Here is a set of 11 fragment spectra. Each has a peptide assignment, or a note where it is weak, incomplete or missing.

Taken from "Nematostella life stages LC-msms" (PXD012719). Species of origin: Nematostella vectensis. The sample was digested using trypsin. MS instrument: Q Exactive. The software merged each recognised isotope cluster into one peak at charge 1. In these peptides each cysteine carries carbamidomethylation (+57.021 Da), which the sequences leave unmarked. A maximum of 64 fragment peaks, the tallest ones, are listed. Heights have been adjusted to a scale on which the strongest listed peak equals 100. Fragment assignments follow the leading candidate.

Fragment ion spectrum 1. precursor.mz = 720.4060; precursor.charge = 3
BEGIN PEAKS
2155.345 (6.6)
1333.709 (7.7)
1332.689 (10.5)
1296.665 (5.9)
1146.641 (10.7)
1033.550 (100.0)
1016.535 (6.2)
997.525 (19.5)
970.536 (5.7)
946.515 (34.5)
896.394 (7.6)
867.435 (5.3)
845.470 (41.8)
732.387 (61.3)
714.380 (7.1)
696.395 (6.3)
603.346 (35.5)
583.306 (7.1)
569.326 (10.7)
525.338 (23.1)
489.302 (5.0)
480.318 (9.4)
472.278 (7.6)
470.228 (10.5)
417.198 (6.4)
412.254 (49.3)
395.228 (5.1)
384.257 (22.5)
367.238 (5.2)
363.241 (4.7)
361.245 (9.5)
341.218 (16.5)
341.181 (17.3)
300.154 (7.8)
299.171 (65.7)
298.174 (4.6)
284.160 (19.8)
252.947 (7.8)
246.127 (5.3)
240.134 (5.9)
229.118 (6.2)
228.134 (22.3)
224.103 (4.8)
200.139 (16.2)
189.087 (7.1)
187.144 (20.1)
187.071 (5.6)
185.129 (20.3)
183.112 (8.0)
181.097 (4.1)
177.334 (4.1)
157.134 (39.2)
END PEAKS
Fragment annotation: [(157.134, "a2"), (185.129, "b2"), (187.071, "internal DA"), (189.087, "internal ST"), (200.139, "internal LN-CO"), (228.134, "internal LN"), (229.118, "internal ID"), (299.171, "b3"), (300.154, "internal IDA"), (341.218, "internal LNL"), (361.245, "y3"), (384.257, "a4"), (395.228, "b4-NH3"), (412.254, "b4"), (417.198, "internal STID"), (472.278, "y4-NH3"), (489.302, "y4"), (525.338, "b5"), (603.346, "y5"), (696.395, "b7-NH3"), (714.380, "y6-H2O"), (732.387, "y6"), (845.470, "y7"), (946.515, "y8"), (1033.550, "y9"), (1146.641, "y10"), (1332.689, "y12")]
Proposed sequence: ALNLISTIDALSTLENQTLK as its M+1 isotope, 0.99
Modifications: none; Calculated mass: 2157.1893 Da; Precursor neutral mass: 2158.196 Da (M+1 peak); Residues the ladder does not order: A1-L2, S6-I8, D9-A10, T18-K20

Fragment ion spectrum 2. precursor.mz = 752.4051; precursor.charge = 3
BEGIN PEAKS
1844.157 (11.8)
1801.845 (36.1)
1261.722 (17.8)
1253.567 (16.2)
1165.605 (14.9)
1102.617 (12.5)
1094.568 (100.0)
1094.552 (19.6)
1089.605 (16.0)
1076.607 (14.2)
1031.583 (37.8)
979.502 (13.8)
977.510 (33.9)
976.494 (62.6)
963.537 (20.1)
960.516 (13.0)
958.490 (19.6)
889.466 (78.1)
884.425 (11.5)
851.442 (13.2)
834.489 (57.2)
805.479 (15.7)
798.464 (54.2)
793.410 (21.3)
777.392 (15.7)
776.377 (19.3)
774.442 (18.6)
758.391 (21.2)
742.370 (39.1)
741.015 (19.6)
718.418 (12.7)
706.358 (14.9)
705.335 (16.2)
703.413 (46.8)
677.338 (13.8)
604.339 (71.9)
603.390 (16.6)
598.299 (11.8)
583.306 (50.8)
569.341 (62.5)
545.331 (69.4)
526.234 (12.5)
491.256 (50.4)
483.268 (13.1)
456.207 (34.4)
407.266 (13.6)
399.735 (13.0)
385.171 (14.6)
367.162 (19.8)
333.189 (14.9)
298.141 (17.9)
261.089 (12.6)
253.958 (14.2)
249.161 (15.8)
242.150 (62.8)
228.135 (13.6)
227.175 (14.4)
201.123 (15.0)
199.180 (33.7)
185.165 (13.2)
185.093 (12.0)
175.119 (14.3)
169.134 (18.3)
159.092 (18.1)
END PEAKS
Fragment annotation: [(175.119, "y1"), (201.123, "internal LS"), (261.089, "internal ME"), (333.189, "y3"), (483.268, "b9++"), (491.256, "y5"), (526.234, "internal PPAME"), (569.341, "b5"), (583.306, "b11++"), (604.339, "y6"), (703.413, "y7"), (774.442, "y8"), (834.489, "b8"), (889.466, "y9"), (958.490, "y10-H2O"), (976.494, "y10"), (1089.605, "y11"), (1094.568, "b10"), (1165.605, "b11")]
Proposed sequence: VRAEIPPAMEALSDAVISAGTR as its M+1 isotope, 0.90
Modifications: none; Calculated mass: 2253.1787 Da; Precursor neutral mass: 2254.193 Da (M+1 peak); Residues the ladder does not order: V1-I5, P6-A8, S18-A19, G20-T21

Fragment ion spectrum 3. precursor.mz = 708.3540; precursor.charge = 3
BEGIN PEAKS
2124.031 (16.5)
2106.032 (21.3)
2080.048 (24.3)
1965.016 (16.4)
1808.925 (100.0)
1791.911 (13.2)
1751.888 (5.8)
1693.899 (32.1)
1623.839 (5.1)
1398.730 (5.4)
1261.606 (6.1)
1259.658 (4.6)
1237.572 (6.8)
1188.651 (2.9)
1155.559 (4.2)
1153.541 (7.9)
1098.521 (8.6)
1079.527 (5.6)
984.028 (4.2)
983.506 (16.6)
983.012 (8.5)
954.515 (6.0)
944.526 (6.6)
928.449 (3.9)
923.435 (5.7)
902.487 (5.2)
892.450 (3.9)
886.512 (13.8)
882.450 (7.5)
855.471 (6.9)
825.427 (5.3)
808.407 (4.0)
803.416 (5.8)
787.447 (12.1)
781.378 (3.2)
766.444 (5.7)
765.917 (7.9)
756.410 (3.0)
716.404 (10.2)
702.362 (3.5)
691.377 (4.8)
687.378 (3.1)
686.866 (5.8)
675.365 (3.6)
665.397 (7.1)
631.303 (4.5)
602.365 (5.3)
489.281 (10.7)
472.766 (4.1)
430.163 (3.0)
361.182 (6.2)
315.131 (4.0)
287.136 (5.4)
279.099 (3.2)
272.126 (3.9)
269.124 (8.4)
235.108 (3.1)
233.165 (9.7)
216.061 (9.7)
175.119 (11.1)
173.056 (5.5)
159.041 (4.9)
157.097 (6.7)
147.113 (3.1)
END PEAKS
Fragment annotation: [(157.097, "internal GV"), (159.041, "b1"), (175.119, "y1"), (216.061, "b2"), (272.126, "internal GVD"), (279.099, "internal DY"), (287.136, "a3"), (315.131, "b3"), (361.182, "y3"), (430.163, "b4"), (489.281, "y4"), (602.365, "y5"), (702.362, "precursor-H2O+++"), (716.404, "y6"), (765.917, "y13++"), (787.447, "y7"), (886.512, "y8"), (954.515, "y16++"), (983.012, "y17++"), (983.506, "y17++ isotope"), (1237.572, "b10"), (1693.899, "y14"), (1791.911, "y15-NH3"), (1808.925, "y15"), (1965.016, "y17")]
Proposed sequence: [+43.0058]-DGVDYIRPYDVANLKGER, 0.90
Modifications: carbamylation on the N-terminus; Calculated mass: 2122.0443 Da; Precursor neutral mass: 2122.040 Da; Residues the ladder does not order: I6-D10, G16-E17

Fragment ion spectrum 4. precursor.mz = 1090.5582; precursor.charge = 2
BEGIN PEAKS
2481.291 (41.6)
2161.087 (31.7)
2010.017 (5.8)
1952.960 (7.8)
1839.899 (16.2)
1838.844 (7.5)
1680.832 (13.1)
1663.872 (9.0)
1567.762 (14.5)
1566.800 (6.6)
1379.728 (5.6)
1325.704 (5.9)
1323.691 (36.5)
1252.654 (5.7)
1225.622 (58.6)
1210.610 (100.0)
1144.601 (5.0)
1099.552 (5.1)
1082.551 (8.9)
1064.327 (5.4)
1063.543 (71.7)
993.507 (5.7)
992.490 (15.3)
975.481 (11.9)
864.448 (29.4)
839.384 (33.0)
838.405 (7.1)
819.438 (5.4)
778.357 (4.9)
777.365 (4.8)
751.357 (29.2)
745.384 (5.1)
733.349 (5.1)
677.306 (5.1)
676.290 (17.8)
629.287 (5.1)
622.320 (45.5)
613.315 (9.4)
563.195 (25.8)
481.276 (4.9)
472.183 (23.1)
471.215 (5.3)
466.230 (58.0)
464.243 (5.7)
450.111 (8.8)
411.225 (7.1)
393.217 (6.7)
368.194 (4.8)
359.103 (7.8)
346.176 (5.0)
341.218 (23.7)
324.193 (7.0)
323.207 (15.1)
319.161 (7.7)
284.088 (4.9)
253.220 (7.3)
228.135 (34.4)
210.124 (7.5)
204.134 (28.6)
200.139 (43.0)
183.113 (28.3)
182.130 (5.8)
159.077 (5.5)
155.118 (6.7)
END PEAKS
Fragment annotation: [(159.077, "internal SA"), (200.139, "a2"), (204.134, "y2"), (210.124, "b2-H2O"), (228.135, "b2"), (319.161, "y3"), (323.207, "b3-H2O"), (324.193, "b3-NH3"), (341.218, "b3"), (411.225, "b4-NH3"), (466.230, "y4"), (481.276, "b5-H2O"), (622.320, "y6"), (733.349, "y7-H2O"), (751.357, "y7"), (838.405, "b8-H2O"), (839.384, "b8-NH3"), (864.448, "y8"), (975.481, "y9-NH3"), (1063.543, "y10"), (1099.552, "b10-NH3"), (1210.610, "y11"), (1323.691, "y12"), (1680.832, "y15")]
Proposed sequence: QVLSANNEIFAQIEGVFDGK as its M+1 isotope, 0.98
Modifications: none; Calculated mass: 2178.0957 Da; Precursor neutral mass: 2179.102 Da (M+1 peak); Residues the ladder does not order: Q1-V2, S4-A5, N6-E8, A11-Q12, G15-V16, G19-K20

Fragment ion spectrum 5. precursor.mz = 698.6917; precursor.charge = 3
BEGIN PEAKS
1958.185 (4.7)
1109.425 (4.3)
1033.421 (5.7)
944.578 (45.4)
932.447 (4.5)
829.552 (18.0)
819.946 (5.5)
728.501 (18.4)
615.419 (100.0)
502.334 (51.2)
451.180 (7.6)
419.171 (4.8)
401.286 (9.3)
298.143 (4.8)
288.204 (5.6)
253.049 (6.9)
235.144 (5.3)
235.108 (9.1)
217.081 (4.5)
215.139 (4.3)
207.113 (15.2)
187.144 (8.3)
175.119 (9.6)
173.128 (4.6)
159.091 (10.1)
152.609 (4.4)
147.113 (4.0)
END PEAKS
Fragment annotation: [(159.091, "immonium W"), (175.119, "y1"), (187.144, "internal TI-CO"), (207.113, "a2"), (215.139, "internal TI"), (217.081, "internal TD"), (235.108, "b2"), (288.204, "y2"), (401.286, "y3"), (451.180, "b4"), (502.334, "y4"), (615.419, "y5"), (728.501, "y6"), (829.552, "y7"), (944.578, "y8")]
Proposed sequence: YATDYSWYVDTILTLIR as its M+1 isotope, 0.99
Modifications: none; Calculated mass: 2092.0517 Da; Precursor neutral mass: 2093.053 Da (M+1 peak); Residues the ladder does not order: Y1-A2, T3-D4, Y5-V9

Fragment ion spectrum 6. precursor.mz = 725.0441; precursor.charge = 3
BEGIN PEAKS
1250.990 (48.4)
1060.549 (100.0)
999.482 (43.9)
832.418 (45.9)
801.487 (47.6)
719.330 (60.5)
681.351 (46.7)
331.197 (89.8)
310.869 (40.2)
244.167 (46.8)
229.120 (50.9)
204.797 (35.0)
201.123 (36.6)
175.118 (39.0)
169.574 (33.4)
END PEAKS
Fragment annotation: [(201.123, "internal IS"), (244.167, "y2"), (331.197, "y3"), (719.330, "y6"), (832.418, "y7"), (999.482, "b10"), (1060.549, "y9")]
Proposed sequence: DPDISTSLAVLDLIDCISPK as its M+1 isotope, 0.90
Modifications: only the fixed ones; Calculated mass: 2171.1032 Da; Precursor neutral mass: 2172.110 Da (M+1 peak); Residues the ladder does not order: D1-V10, D12-L13, D15-I17, P19-K20

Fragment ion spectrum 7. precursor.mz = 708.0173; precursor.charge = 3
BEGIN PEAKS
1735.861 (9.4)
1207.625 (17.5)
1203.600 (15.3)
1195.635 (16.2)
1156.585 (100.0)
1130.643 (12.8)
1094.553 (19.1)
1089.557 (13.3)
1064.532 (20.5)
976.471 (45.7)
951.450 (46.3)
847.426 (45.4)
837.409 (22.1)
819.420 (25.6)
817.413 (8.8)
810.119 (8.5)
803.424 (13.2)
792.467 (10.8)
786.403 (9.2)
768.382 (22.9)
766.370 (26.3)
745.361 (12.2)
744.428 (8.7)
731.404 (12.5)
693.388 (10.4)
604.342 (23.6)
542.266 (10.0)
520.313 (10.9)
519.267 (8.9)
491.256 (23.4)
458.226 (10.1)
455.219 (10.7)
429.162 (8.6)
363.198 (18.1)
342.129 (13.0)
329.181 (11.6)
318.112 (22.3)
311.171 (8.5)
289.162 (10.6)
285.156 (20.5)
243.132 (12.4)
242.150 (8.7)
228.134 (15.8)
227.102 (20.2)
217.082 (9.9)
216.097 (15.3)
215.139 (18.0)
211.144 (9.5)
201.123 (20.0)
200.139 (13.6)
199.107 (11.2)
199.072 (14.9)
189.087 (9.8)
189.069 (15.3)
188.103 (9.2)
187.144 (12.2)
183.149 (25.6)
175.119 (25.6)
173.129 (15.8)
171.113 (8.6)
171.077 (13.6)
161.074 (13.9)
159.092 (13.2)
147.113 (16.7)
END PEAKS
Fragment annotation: [(147.113, "y1"), (161.074, "a2"), (189.069, "b2"), (318.112, "b3"), (766.370, "y6"), (837.409, "y7"), (951.450, "y8")]
Proposed sequence: GMELVSPEDLVNASQQFEK as its M+1 isotope, 0.75
Precursor neutral mass: 2121.030 Da (M+1 peak)

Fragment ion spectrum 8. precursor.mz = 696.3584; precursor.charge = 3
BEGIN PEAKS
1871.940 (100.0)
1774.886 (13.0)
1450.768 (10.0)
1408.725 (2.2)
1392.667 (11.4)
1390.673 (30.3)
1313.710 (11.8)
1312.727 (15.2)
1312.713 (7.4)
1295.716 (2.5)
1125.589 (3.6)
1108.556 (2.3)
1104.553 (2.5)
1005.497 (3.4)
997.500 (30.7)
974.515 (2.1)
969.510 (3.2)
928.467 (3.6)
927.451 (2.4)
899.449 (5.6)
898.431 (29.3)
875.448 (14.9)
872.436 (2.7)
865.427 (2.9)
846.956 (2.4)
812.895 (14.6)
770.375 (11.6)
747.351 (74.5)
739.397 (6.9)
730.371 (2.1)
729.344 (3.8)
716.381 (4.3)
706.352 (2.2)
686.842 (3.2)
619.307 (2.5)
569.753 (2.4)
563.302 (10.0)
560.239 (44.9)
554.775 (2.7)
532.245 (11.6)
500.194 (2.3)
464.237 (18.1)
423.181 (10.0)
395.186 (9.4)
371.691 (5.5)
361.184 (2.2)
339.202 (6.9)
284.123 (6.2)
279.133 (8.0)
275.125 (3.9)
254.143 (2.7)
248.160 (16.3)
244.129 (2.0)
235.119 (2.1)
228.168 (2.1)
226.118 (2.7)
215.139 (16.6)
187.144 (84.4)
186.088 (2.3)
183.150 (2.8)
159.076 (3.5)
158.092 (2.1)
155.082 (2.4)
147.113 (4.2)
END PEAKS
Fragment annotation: [(147.113, "y1"), (187.144, "a2"), (215.139, "b2"), (248.160, "y2"), (284.123, "internal PAD"), (423.181, "internal PGMH"), (464.237, "y4"), (560.239, "internal PGMHH"), (619.307, "b6-H2O"), (729.344, "y7-H2O"), (747.351, "y7"), (875.448, "y8"), (928.467, "y17-NH3++"), (974.515, "y9"), (1313.710, "y12"), (1450.768, "y13")]
Proposed sequence: TLPGMHHPIQ[+0.9840]VKPADSETK, 0.80; or TLPGMHHPIQVKPADSETK as its M+1 isotope, 0.05
Either deamidation, or the instrument picked a heavier isotope.
Precursor neutral mass: 2086.053 Da

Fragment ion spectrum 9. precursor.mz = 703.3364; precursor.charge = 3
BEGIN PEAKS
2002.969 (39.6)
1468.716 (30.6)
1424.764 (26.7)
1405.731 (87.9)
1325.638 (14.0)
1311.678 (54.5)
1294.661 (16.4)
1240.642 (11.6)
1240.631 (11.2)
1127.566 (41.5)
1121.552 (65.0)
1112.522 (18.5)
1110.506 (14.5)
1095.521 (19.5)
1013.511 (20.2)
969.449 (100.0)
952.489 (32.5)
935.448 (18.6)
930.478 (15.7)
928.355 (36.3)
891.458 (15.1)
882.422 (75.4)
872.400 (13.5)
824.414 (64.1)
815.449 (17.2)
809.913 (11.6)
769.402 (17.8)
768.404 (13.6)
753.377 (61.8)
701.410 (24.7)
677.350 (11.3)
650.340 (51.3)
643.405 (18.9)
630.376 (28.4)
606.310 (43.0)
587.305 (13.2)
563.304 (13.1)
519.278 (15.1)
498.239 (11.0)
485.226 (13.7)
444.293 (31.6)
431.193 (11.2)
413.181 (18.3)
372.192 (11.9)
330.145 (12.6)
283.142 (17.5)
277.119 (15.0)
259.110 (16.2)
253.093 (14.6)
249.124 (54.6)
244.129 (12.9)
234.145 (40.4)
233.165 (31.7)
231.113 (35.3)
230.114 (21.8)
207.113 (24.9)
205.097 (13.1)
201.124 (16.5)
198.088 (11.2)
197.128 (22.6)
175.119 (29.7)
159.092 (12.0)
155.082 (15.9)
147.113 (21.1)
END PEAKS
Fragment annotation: [(147.113, "y1"), (233.165, "a2"), (519.278, "y5"), (606.310, "y6"), (753.377, "y7"), (824.414, "y8"), (935.448, "y9-NH3")]
Proposed sequence: FLDGSLYSGAGSQAFSSDAVK as its M+1 isotope, 0.90
Modifications: none; Calculated mass: 2105.9906 Da; Precursor neutral mass: 2106.987 Da (M+1 peak); Residues the ladder does not order: F1-Q13, S17-V20

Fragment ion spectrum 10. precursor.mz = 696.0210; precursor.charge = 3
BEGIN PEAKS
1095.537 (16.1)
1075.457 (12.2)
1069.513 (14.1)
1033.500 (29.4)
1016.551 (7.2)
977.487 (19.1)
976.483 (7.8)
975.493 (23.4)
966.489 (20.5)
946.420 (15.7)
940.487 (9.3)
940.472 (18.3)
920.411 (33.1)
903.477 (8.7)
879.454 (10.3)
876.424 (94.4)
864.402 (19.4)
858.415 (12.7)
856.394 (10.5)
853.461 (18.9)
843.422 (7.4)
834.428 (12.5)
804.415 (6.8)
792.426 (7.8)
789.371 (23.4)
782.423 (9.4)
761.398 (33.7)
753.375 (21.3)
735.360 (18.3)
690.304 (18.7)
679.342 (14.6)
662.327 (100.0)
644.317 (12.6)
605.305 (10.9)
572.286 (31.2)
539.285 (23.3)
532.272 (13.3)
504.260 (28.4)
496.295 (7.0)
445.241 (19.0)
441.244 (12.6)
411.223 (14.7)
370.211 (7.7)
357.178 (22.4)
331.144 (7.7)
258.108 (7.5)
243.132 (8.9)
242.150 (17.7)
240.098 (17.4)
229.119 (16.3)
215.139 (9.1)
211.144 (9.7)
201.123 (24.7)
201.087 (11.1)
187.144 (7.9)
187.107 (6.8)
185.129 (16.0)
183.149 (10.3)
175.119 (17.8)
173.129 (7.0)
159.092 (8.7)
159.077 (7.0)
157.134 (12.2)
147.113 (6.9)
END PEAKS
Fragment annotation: [(157.134, "internal LA-CO"), (159.077, "internal GT"), (175.119, "y1"), (183.149, "internal PL-CO"), (185.129, "internal LA"), (201.087, "internal AE"), (211.144, "internal PL"), (240.098, "internal EQ-H2O"), (242.150, "b2"), (258.108, "internal EQ"), (331.144, "internal QAM"), (357.178, "internal EQV"), (370.211, "b3"), (411.223, "internal PLAE"), (441.244, "b4"), (504.260, "y4"), (539.285, "internal PLAEQ"), (572.286, "b5"), (605.305, "y5"), (644.317, "y6-H2O"), (662.327, "y6"), (761.398, "y7"), (782.423, "b7"), (853.461, "b8"), (876.424, "y8"), (975.493, "y9"), (977.487, "y18-H2O++")]
Proposed sequence: LQQAMPLAEQVDVGTPTMR as its M+1 isotope, 0.99
Modifications: none; Calculated mass: 2084.0394 Da; Precursor neutral mass: 2085.041 Da (M+1 peak); Residues the ladder does not order: L1-Q2, P6-L7, E9-Q10, P16-M18

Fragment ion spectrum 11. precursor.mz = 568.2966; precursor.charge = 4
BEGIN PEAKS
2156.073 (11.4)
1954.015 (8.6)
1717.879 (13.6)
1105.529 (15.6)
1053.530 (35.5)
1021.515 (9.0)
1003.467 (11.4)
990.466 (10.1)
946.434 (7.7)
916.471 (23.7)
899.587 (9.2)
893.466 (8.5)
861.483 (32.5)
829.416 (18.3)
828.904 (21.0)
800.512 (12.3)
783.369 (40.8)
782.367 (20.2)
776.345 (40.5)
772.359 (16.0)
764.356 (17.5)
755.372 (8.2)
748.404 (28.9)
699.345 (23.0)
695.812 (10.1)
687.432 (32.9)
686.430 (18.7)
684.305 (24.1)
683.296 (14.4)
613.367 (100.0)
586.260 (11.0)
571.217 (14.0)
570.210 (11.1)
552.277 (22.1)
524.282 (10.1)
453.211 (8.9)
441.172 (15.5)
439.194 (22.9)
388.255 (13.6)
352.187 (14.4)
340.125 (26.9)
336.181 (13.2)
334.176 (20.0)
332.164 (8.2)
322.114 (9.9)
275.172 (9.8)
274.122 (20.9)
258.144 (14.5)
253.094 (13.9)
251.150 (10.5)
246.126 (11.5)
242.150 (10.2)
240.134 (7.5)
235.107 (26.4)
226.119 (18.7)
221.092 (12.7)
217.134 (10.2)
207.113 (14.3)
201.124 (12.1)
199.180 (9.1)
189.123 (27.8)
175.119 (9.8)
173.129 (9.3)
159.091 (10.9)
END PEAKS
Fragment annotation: [(173.129, "a2"), (201.124, "b2"), (258.144, "y2-NH3"), (275.172, "y2"), (322.114, "internal SDH-H2O"), (340.125, "internal SDH"), (388.255, "y3"), (439.194, "internal FYQ"), (441.172, "internal HSTD"), (453.211, "b4"), (524.282, "y13+++"), (552.277, "b5"), (613.367, "y5"), (699.345, "b6"), (828.904, "b14++"), (916.471, "y8"), (990.466, "b8"), (1053.530, "y9"), (1717.879, "y14"), (1954.015, "y16"), (2156.073, "y18")]
Proposed sequence: LSDHVFYQILHSTDPQLQK as its M+1 isotope, 0.99
Modifications: none; Calculated mass: 2268.1539 Da; Precursor neutral mass: 2269.157 Da (M+1 peak); Residues the ladder does not order: Y7-Q8, S12-D14, P15-Q16, Q18-K19